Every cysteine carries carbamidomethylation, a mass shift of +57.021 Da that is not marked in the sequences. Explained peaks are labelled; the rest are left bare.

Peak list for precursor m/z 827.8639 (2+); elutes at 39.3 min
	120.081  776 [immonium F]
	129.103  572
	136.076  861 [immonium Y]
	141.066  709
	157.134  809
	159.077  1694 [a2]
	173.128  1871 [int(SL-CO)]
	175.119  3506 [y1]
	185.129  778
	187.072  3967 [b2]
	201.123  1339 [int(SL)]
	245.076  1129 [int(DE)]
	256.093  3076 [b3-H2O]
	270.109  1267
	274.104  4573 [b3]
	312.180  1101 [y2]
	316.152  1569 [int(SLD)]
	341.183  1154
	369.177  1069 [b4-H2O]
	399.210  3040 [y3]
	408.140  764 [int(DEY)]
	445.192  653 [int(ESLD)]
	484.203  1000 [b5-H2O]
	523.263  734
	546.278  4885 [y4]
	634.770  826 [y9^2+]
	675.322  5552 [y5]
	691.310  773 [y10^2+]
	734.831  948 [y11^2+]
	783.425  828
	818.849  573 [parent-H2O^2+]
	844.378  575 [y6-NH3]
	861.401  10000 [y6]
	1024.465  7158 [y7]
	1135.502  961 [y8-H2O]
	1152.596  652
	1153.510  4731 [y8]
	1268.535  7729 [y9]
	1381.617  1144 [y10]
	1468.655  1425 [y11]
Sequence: GESLDEYWEFSHR
Match probability: 99%
Other candidates: n/a
Modified residues: none
Formula: C74H99N19O25
Precursor mass error: +4.4 ppm
Backbone bonds with an ion: 11 of 12
Order taken from the database: G1-E2

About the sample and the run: Sample source (organism): Burkholderia sp. H5.7(2011). Sample conditions: strain: SRS-46; genome: SAMN08567954; material: cells; treatment: untreated (no uranium); dose: 0 µM uranium; time: 1 day; medium: 4 M medium with 0.04% yeast extract. Protein cleavage by trypsin. MS used: Q Exactive.